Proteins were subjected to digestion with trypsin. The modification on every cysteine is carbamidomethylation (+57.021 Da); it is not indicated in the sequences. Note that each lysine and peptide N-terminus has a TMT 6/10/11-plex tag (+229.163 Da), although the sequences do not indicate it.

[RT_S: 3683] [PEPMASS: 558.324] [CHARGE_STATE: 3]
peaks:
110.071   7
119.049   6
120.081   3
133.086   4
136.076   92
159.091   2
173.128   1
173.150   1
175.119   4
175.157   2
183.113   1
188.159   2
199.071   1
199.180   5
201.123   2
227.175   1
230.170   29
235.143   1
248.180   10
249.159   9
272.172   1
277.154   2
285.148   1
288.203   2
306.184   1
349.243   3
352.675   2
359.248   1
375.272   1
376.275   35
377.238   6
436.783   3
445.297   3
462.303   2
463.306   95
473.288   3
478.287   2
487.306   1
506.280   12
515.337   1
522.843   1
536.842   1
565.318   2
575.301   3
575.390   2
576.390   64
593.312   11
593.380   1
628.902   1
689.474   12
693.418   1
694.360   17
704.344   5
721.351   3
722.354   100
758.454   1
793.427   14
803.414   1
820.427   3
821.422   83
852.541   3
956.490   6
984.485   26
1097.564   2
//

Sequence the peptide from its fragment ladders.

A precursor at m/z 558.324 with charge 3+ means a neutral mass of 1671.950 Da.

Start at 19.018 (water plus a proton) and follow the y series from the C-terminus:
y1 376.275: +357.257 = K(+229.16)
y2 463.306: +87.031 = S
y3 576.390: +113.084 = L/I
y4 689.474: +113.084 = L/I
y5 852.541: +163.067 = Y
Remaining mass between the last y ion and MH+: 820.42 = a gap of unknown composition

From the N-terminus, the b series, with one proton (1.007) as its origin:
b1 377.238: +376.231 = F with the terminal +229.16
b2 506.280: +129.042 = E
b3 593.312: +87.032 = S
b4 722.354: +129.042 = E
b5 821.422: +99.068 = V
b6 984.485: +163.063 = Y
b7 1097.564: +113.079 = L/I
MH+ - H2O - last b ion: 557.38 = a gap of unknown composition

The peptide FESEVYILSK is the match, with a theoretical mass of 1671.949 Da. The mass differences alone cannot distinguish L from I.

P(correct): 0.99
Fragment assignments: imm(F) at 120.081, imm(Y) at 136.076, internal LS-CO at 173.128, internal LS-H2O at 183.113, internal IL-CO at 199.180, internal LS at 201.123, internal IL at 227.175, intact tag at 230.170, internal YI-CO at 249.159, internal YI at 277.154, a1 at 349.243, y1-NH3 at 359.248, y1 at 376.275, b1 at 377.238, y2-H2O at 445.297, y2 at 463.306, a2 at 478.287, b2 at 506.280, a3 at 565.318, b3-H2O at 575.301, y3 at 576.390, b3 at 593.312, y4 at 689.474, a4 at 694.360, b4-H2O at 704.344, b4 at 722.354, a5 at 793.427, b5-H2O at 803.414, b5 at 821.422, y5 at 852.541, a6 at 956.490, b6 at 984.485, b7 at 1097.564